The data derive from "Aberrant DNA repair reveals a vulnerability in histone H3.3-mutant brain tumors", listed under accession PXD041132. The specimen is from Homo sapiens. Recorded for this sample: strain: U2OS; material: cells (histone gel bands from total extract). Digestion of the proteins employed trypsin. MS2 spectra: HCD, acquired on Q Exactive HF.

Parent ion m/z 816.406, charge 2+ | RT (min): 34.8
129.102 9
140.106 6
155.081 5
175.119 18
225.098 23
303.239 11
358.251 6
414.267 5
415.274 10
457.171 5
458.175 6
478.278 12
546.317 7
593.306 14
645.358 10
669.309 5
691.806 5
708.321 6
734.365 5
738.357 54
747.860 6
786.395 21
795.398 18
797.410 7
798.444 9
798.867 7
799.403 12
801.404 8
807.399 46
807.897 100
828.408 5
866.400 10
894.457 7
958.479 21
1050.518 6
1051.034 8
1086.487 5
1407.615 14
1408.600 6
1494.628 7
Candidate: SRAEAALEEESRQR
Estimated confidence: 60%
Interpreted peaks: 807.897 -> prec-NH3 2+, 807.399 -> prec-H2O 2+, 786.395 -> y6-H2O, 175.119 -> y1, 546.317 -> y4, 1086.487 -> b10, 828.408 -> b8